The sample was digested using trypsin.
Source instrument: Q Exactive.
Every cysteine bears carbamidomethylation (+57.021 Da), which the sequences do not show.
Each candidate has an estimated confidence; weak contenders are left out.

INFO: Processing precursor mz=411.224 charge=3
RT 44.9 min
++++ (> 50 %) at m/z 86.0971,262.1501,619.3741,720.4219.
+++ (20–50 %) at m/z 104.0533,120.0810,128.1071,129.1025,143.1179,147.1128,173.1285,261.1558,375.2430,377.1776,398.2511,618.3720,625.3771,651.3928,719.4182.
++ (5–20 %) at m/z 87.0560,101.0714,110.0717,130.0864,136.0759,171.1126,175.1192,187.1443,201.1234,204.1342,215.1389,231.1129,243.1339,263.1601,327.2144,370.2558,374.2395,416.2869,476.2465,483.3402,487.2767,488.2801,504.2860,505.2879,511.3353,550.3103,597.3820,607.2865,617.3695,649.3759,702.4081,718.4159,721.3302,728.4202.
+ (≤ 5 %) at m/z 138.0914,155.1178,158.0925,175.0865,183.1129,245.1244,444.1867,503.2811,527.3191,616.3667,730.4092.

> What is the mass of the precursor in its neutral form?
From (m/z − 1.00728) × 3 we get 1230.650 Da.

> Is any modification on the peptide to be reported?
No, there is none to report.

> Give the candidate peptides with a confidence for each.
RGLAINMVDSR
Chance of being right: 99%

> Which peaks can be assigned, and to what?
86.0971: Imm-L/I, 87.0560: Imm-N, 104.0533: Imm-M, 158.0925: y1-NH3, 175.1192: y1, 245.1244: y2-NH3, 262.1501: y2, 327.2144: b3, 370.2558: a4, 377.1776: y3, 398.2511: b4, 476.2465: y4, 483.3402: a5, 511.3353: b5, 597.3820: a6, 607.2865: y5, 625.3771: b6, 721.3302: y6

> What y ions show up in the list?
y1, y2, y3, y4, y5 and y6.

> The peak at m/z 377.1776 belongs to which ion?
Ion: y3. m/z: 377.1776. Corresponds to the last 3 residues (DSR), charge 1+.

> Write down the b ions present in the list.
b3, b4, b5 and b6.